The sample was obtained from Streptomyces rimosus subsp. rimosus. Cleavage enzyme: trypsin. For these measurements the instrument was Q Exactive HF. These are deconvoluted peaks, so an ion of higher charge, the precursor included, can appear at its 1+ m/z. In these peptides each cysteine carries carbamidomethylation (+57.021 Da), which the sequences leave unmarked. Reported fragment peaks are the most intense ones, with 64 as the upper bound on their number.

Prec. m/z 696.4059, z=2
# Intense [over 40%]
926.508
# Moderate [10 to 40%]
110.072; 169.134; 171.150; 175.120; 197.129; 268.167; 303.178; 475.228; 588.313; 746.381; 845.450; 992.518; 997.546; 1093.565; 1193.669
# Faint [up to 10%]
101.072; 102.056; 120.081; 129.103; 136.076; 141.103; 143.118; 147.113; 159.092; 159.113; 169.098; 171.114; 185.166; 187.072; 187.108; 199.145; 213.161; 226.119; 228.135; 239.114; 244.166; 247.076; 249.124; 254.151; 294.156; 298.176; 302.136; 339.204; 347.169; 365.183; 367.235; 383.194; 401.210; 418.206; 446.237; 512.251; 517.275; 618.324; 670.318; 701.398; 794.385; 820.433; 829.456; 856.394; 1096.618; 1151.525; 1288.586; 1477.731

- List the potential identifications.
  VVPVAPQLLGN[+0.9840]GAR, very high

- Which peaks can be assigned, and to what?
  imm. Q = 101.072; int(AP-CO) = 141.103; int(VA-CO) = 143.118; int(AP) = 169.098; int(VP-CO) = 169.134; int(VA) = 171.114; a2 = 171.150; y1 = 175.120; int(VP) = 197.129; b2 = 199.145; int(PQ) = 226.119; int(PVA) = 268.167; y3 = 303.178; int(PQL) = 339.204; int(VPVA) = 367.235; y4 = 418.206; y5 = 475.228; y6 = 588.313; y7 = 701.398; y8 = 829.456; y9 = 926.508; y10 = 997.546; y11 = 1096.618; y12 = 1193.669

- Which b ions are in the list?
  b2.

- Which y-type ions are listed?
  y1, y3, y4, y5, y6, y7, y8, y9, y10, y11 and y12.